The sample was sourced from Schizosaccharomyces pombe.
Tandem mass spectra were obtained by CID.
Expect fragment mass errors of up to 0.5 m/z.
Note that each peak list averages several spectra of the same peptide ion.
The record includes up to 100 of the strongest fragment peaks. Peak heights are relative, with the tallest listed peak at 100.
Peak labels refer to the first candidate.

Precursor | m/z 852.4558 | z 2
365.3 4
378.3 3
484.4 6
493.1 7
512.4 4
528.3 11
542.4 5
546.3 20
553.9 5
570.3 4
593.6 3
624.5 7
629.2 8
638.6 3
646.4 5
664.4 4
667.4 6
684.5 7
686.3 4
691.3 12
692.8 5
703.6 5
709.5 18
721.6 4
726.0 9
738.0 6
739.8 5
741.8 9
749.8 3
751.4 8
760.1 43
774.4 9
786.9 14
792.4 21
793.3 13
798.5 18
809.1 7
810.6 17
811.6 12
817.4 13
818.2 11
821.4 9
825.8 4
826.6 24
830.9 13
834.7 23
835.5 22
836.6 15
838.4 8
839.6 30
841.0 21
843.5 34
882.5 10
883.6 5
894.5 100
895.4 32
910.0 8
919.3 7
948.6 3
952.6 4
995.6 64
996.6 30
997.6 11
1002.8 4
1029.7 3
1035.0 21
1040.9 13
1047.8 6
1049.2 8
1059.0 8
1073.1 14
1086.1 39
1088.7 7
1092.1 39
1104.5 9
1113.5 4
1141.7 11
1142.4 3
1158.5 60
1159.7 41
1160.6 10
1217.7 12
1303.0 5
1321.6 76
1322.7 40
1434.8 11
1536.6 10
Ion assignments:
365.3: b4-H2O
528.3: b5-H2O
546.3: b5
691.3: b6-H2O
709.5: b6
792.4: b7-H2O
793.3: b7-H2O 13C
810.6: b7
843.5: precursor-H2O(2+)
894.5: y7
895.4: y7 13C
995.6: y8
996.6: y8 13C
1158.5: y9
1159.7: y9 13C
1217.7: b10
1321.6: y10
1322.7: y10 13C
1434.8: y11
Candidate sequences: {"APTIYYTPFYNLLK": "99%"}
Modifications: none
Calculated mass: 1702.8970 Da
Backbone bonds with an ion: 6 of 13
From protein: Protein dop1 (dop1, Q9C0Z4)
Residues: 665-678
Taxon: Schizosaccharomyces pombe